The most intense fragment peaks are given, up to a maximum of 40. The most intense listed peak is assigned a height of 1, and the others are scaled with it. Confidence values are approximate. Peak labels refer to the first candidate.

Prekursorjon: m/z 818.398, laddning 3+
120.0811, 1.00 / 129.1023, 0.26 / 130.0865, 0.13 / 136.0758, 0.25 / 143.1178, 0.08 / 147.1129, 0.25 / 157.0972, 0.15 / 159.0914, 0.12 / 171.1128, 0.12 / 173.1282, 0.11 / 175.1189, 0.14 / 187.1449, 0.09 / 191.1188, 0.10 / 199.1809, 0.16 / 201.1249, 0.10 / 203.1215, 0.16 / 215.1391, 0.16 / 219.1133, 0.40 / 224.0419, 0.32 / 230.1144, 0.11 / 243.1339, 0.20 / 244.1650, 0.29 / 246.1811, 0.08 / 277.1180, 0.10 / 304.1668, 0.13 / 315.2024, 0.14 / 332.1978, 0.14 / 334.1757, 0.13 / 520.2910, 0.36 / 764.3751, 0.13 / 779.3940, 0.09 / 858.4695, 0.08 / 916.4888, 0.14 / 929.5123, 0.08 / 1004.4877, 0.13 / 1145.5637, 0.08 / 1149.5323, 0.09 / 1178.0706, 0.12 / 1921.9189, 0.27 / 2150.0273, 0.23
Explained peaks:
120.08: Imm-F
129.10: a2
130.09: y1-NH3
143.12: internal-VA-CO
147.11: y1
157.10: b2
159.09: Imm-W
171.11: internal-VA
215.14: internal-LE-CO
243.13: internal-LE
244.17: y2
304.17: b3
315.20: y3
764.38: y14++
929.51: y8
1921.92: y18
2150.03: y20
Candidates: {"VGFDIAADHPM(ox)GPEASWLEVAPK": 0.90}
Mods: oxidation on M11 | Molecular formula: C111H165N27O34S | Calculated mass: 2452.1733 Da | Explained intensity: 52% | Backbone bonds with an ion: 8 of 22 | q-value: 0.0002 | Neutral mass: 2452.172 Da | Residues the ladder does not order: V1-G2, D4-I5, A6-H9, P10-A15, S16-V20

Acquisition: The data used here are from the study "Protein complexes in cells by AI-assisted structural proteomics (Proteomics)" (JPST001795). Sample: Bacillus subtilis subsp. subtilis str. 168. Conditions of this sample: strain: 168. Protease: trypsin. Data acquired on Q Exactive.